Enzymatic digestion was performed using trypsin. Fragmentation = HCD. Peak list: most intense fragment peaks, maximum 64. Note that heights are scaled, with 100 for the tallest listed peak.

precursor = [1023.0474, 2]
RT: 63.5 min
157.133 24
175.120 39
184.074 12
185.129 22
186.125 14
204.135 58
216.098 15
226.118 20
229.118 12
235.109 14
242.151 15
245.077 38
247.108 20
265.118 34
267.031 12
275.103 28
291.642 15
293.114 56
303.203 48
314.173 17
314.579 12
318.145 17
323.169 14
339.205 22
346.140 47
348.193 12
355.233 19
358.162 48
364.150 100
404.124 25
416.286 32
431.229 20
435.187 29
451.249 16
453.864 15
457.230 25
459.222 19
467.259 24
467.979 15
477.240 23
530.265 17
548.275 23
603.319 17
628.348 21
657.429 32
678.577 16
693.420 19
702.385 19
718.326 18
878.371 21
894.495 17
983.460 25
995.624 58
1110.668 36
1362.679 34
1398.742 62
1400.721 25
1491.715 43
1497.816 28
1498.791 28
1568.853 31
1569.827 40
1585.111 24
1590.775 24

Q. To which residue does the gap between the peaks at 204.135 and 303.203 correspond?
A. Gap of 99.068 observed, consistent with residue mass 99.068 for valine (V).

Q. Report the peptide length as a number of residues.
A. It has 18 residues.

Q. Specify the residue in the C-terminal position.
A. K, lysine.

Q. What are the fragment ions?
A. {"y2 +GK": 204.135, "y3 +V": 303.203, "y4 +L": 416.286, "y6 +QI": 657.429, "y9 +PQI": 995.624, "y12 +C(+57.02)EN": 1398.742, "y13 +V": 1497.816, "y14 +A": 1568.853, "b2 +EY": 293.114, "b3 +A": 364.150, "b4 +I": 477.240, "b5 +A": 548.275, "y2-H2O": 186.125, "b2-H2O": 275.103, "b3-H2O": 346.140, "b4-H2O": 459.222, "b5-H2O": 530.265, "a2": 265.118, "int. AI-CO": 157.133, "int. AI": 185.129, "int. PQ": 226.118, "int. YA": 235.109, "int. QI": 242.151, "int. PQI": 339.205, "int. YAI": 348.193, "int. IQI": 355.233, "int. C(+57.02)EN": 404.124, "int. PQIQ": 467.259}

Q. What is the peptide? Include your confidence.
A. EYAIAVC(+57.02)ENPQIQILVGK
Est. probability: 99%

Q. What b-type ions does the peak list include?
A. b2, b3, b4 and b5.

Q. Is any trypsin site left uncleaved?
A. It has none.